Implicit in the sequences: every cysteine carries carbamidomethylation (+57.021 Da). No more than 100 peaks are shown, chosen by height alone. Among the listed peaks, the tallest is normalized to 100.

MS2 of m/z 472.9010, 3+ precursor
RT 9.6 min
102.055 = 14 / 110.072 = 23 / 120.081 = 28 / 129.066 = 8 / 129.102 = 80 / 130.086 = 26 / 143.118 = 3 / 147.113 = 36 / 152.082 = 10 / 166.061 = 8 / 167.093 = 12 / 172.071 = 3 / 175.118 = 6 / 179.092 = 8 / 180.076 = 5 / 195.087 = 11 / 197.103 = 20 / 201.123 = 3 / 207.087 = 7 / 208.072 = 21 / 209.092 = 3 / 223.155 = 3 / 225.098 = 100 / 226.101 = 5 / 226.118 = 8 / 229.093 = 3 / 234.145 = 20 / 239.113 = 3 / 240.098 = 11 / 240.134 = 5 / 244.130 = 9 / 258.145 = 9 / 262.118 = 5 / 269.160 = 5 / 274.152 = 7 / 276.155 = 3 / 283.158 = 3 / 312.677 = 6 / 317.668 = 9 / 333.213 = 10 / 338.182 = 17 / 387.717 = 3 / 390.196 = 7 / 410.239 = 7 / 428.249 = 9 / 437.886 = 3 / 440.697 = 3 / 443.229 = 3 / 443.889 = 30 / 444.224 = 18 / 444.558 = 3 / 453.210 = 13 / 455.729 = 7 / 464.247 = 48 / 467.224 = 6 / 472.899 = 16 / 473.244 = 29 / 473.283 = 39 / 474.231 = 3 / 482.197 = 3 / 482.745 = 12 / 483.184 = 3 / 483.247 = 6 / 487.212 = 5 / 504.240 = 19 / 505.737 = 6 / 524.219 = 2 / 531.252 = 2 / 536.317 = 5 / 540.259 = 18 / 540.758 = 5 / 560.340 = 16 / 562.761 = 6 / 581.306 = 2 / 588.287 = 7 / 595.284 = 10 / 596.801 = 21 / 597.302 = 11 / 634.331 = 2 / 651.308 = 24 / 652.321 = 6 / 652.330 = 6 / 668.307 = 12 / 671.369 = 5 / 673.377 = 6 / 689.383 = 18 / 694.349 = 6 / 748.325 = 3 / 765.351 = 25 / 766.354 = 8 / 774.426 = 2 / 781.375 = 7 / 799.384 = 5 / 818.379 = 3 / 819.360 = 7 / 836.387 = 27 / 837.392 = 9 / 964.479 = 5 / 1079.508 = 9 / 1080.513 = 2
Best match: SHIDKANFNNEK
Confidence: 99%
Could also be: none found
Precursor error: +1.3 ppm
Cleavages seen: 11 of 11
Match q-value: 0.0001
Fragment assignments:
* 225.098 = b2
* 129.102 = y1-H2O
* 147.113 = y1
* 443.889 = y11+++
* 120.081 = imm(F)
* 836.387 = y7
* 130.086 = y1-NH3
* 765.351 = y6
* 651.308 = y5
* 110.072 = imm(H)
* 596.801 = y10++
* 197.103 = a2
* 504.240 = y4
* 444.224 = y11+++ 13C
* 540.259 = y9++
* 338.182 = b3
* 472.899 = p+++
* 102.055 = imm(E)
* 453.210 = b4
* 482.745 = y8++
* 597.302 = y10++ 13C
* 1079.508 = y9
* 837.392 = y7 13C
* 317.668 = b6-H2O++
* 258.145 = y2-H2O
* 244.130 = DK internal
* 428.249 = IDKA internal
* 766.354 = y6 13C
* 207.087 = b2-H2O
* 588.287 = y10-NH3++
* 819.360 = y7-NH3
* 390.196 = y3
* 562.761 = b10-NH3++
* 505.737 = b9-NH3++
* 467.224 = p-NH3+++
* 483.247 = y8++ 13C
* 964.479 = y8
* 540.758 = y9++ 13C
* 487.212 = y4-NH3
* 262.118 = NF internal
* 226.101 = b2 13C
* 276.155 = y2
* 748.325 = y6-NH3
* 444.558 = y11+++ 13C2
* 229.093 = NN internal
* 818.379 = y7-H2O
* 531.252 = y9-H2O++
* 634.331 = b6-H2O
* 581.306 = b5
* 1080.513 = y9 13C

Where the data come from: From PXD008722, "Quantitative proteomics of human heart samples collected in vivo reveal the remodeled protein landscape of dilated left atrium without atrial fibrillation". Species sampled: Homo sapiens. Recorded for this sample: material: right atrium biopsy; clinical group: mitral valve regurgitation; fraction: 6. Cleaved with trypsin. Fragmentation: HCD; instrument: Q Exactive.